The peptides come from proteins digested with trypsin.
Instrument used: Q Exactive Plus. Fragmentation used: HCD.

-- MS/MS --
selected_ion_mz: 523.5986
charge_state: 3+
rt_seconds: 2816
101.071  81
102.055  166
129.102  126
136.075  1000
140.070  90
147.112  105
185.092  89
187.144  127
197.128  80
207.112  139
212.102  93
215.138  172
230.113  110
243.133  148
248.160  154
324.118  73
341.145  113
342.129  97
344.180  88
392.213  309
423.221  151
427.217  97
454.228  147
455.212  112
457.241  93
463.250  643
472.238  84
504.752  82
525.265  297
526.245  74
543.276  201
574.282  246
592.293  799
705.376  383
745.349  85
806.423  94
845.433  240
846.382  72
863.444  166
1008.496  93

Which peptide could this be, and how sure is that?
QTEIAYGTLEAGSTK, almost certain

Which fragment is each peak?
  101.071 a1+
  102.055 imm E
  129.102 y1-H2O+
  136.075 imm Y
  147.112 y1+
  187.144 TL-CO internal
  197.128 TL-H2O internal
  212.102 b2-H2O+
  215.138 TL internal
  230.113 b2+
  243.133 EI internal
  248.160 y2+
  341.145 b3-H2O+
  342.129 b3-NH3+
  344.180 TEI internal
  392.213 y4+
  423.221 y9-H2O++
  454.228 b4-H2O+
  455.212 b4-NH3+
  463.250 y5+
  472.238 b4+
  504.752 y10-H2O++
  525.265 b5-H2O+
  526.245 b5-NH3+
  543.276 b5+
  574.282 y6-H2O+
  592.293 y6+
  705.376 y7+
  745.349 b7-H2O+
  806.423 y8+
  845.433 y9-H2O+
  863.444 y9+
  1008.496 y10-H2O+